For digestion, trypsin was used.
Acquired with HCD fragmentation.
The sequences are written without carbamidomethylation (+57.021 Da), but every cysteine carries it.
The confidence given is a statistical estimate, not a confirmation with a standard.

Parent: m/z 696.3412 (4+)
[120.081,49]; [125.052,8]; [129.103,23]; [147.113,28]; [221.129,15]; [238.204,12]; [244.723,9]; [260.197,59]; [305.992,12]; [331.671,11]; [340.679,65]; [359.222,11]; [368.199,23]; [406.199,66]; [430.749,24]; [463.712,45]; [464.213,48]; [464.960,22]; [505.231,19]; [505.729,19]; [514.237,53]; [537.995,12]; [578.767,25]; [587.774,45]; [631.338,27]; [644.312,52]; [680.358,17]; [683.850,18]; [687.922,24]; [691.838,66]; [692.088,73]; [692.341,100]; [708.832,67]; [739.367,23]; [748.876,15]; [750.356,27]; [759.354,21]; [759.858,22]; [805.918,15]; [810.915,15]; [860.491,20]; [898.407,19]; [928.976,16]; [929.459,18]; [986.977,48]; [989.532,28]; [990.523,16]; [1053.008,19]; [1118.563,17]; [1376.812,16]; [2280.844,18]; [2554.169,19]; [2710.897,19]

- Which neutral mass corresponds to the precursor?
  With 1.00728 as the proton mass, (m/z − 1.00728) × 4 = 2781.336 Da.

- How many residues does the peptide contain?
  The peptide is 22 residues long.

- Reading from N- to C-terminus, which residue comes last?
  K, lysine.

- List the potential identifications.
  KREEHMDTFIETFEETKNQELK, probability 99%

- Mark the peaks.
  120.081 imm F, 129.103 y1-H2O, 147.113 y1, 260.197 y2, 331.671 b5-H2O^2, 340.679 b5^2, 406.199 b6^2, 430.749 y7^2, 463.712 b7^2, 464.213 b7^2 isotope, 505.231 b8-H2O^2, 505.729 b8-NH3^2, 514.237 b8^2, 578.767 b9-H2O^2, 587.774 b9^2, 631.338 y5, 644.312 b10^2, 680.358 b5, 683.850 y11^2, 691.838 parent-H2O^4, 692.088 parent-NH3^4, 692.341 parent-NH3^4 isotope, 708.832 b11^2, 739.367 y12-H2O^2, 750.356 b12-H2O^2, 759.354 b12^2, 759.858 b12^2 isotope, 860.491 y7, 928.976 y15^2, 989.532 y8, 1118.563 y9

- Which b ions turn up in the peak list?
  b5, b6, b7, b8, b9, b10, b11 and b12.

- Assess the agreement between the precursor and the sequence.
  From the calculated m/z, 696.3393, an error of +2.8 ppm follows.

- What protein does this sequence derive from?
  Intraflagellar transport protein 74 homolog (IFT74, Q96LB3), residues 363 to 384.

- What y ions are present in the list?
  y1, y2, y5, y7, y8, y9, y11 and y15.